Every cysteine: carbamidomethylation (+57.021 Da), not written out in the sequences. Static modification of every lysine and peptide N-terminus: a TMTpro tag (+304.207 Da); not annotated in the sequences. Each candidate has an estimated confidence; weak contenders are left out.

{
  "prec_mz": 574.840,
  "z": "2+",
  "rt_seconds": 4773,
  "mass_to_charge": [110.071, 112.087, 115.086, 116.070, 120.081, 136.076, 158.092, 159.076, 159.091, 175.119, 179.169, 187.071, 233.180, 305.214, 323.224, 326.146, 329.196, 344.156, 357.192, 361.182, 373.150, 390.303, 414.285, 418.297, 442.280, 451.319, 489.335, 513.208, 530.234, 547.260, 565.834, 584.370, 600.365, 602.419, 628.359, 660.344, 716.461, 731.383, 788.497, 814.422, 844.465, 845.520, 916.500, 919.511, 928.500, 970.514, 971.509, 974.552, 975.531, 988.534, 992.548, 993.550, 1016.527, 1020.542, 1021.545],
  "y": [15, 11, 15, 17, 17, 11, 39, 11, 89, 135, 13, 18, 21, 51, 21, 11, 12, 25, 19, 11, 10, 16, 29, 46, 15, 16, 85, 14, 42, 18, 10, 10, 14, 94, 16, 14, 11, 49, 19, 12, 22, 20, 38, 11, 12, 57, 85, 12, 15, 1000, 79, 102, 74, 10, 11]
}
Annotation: 175.12 y1+, 361.18 y3+, 547.26 y4+, 660.34 y5+, 731.38 y6+, 418.30 b1+, 489.34 b2+, 602.42 b3+, 788.50 b4+, 974.55 b6+, 158.09 y1-NH3+, 344.16 y3-NH3+, 530.23 y4-NH3+, 357.19 y6-H2O++, 390.30 a1+, 565.83 parent-H2O++, 373.15 WEG internal, 112.09 imm R-NH3, 159.09 imm W, 305.21 cleaved tag
Ranked matches:
  LALWEGR | fairly confident
Calculated mass: 1147.6674 Da
Bonds covered: 5 of 6
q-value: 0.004
Protein: FERM, ARHGEF and pleckstrin domain-containing protein 1 (FARP1, Q9Y4F1)
Location: 606-612
Observed mass: 1147.665 Da
Order taken from the database: E5-G6

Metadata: Organism(s): Homo sapiens. The digestion used trypsin. Precursors were fragmented using HCD; instrument: Orbitrap Exploris 480.